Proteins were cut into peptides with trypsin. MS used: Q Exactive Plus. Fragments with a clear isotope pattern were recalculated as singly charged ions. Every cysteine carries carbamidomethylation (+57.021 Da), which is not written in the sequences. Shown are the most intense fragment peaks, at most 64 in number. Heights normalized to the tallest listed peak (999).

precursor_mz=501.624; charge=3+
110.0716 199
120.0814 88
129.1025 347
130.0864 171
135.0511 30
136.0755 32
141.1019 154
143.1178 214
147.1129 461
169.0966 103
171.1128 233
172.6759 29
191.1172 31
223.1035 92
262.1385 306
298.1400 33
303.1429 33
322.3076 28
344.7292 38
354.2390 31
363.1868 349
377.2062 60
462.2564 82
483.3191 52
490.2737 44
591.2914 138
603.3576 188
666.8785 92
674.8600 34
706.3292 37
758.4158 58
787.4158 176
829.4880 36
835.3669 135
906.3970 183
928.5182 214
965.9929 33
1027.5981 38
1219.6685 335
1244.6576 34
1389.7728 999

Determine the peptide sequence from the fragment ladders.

Taking the precursor at m/z 501.624 with its charge of 3+, we get a neutral mass of 1501.850 Da.

The y series is read from the C-terminus and starts from water plus a proton (19.018):
y1 147.1129: +128.0951 = K
y2 262.1385: +115.0256 = D
y3 363.1868: +101.0483 = T
y4 462.2564: +99.0696 = V
y5 591.2914: +129.0350 = E
y7 787.4158: +196.1244 = a gap, perhaps P + V
y(n) 1219.6685: +432.2527 = an open gap
y(n) 1389.7728: +170.1043 = a gap, perhaps A + V, or G + L/I
From the last y ion up to MH+: 113.08 = L/I

b series, reading in from the N-terminus, initial value a proton (1.007):
b2 171.1128: +170.1055 = a gap, perhaps A + V, or G + L/I
b(n) 603.3576: +432.2448 = an open gap

The complement of y 1389.7728 lies 57.02 from b 171.1128: G
The complement of y 1219.6685 lies 113.08 from b 171.1128: L/I
The complement of y 1219.6685 lies 319.16 from b 603.3576: a gap, perhaps R + Y
The complement of y 787.4158 lies 113.09 from b 603.3576: L/I

Reading, N- to C-terminus: LGL[319.16 Da]L[196.1244 Da]EVTDK (unresolved stretches are given as masses). I and L are not distinguished.

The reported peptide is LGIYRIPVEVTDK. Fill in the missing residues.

The gap of 319.16 is YR, calculated 319.164.
The gap of 196.1244 is PV, calculated 196.121.
Peptide mass: 1501.850 Da (calculated).

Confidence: firm
Fragment annotation: y12 1389.7728, y1 147.1129, y3 363.1868, y1-H2O 129.1025, y10 1219.6685, y2 262.1385, b2 171.1128, a2 143.1178, b5 603.3576, y7 787.4158, y1-NH3 130.0864, y5 591.2914, y11++ 666.8785, y4 462.2564, int GIYR 490.2737, Y immonium 136.0755